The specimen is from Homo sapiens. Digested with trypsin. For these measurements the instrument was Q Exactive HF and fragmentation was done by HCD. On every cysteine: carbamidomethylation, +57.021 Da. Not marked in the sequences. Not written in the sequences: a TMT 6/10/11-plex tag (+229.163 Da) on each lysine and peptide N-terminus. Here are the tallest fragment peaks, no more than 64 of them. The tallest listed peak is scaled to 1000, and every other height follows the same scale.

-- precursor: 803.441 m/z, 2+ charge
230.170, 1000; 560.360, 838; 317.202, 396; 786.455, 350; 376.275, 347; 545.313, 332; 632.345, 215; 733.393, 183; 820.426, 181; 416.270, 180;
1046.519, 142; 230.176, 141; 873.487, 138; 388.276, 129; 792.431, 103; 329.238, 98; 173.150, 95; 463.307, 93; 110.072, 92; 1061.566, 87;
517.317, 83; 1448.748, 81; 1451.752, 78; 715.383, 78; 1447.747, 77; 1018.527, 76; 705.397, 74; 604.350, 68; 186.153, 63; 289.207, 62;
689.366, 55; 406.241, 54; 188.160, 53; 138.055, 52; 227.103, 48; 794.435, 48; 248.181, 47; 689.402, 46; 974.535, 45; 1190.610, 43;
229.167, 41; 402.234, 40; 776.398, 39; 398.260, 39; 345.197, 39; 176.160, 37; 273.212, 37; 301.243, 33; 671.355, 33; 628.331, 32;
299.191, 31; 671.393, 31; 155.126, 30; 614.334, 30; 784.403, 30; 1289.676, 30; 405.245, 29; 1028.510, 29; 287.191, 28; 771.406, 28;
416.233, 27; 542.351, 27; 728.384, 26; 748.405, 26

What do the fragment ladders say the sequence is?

The precursor m/z of 803.441 at charge 2+ translates to a neutral mass of 1604.867 Da.

y series, read from the C-terminus, beginning at water plus a proton (19.018):
y1 376.275: +357.257 = K(+229.16)
y2 463.307: +87.032 = S
y3 560.360: +97.053 = P
y4 689.402: +129.042 = E
y5 786.455: +97.053 = P
y6 873.487: +87.032 = S
y7 974.535: +101.048 = T
y8 1061.566: +87.031 = S
y9 1190.610: +129.044 = E
y10 1289.676: +99.066 = V
Spacing between the final y ion and MH+: 316.20 = S with the terminal +229.16

b series | from N-terminus | start H+ (1.007):
b1 317.202: +316.195 = S with the terminal +229.16
b2 416.270: +99.068 = V
b3 545.313: +129.043 = E
b4 632.345: +87.032 = S
b5 733.393: +101.048 = T
b6 820.426: +87.033 = S
b8 1046.519: +226.093 = a gap consistent with E + P
Spacing between the final b ion and MH+ minus water: 541.35 = a gap, not read here

Result: SVESTSPEPSK, 1604.866 Da (calculated).

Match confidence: 0.99
Explained peaks:
  230.170 tag ion
  560.360 y3
  317.202 b1
  786.455 y5
  376.275 y1
  545.313 b3
  632.345 b4
  733.393 b5
  820.426 b6
  416.270 b2
  1046.519 b8
  873.487 y6
  388.276 a2
  792.431 a6
  463.307 y2
  1061.566 y8
  517.317 a3
  715.383 b5-H2O
  1018.527 a8
  705.397 a5
  604.350 a4
  289.207 a1
  227.103 int. PE
  794.435 prec-H2O++
  689.402 y4
  974.535 y7
  1190.610 y9
  398.260 b2-H2O
  671.393 y4-H2O
  614.334 b4-H2O
  1289.676 y10
  1028.510 b8-H2O
  542.351 y3-H2O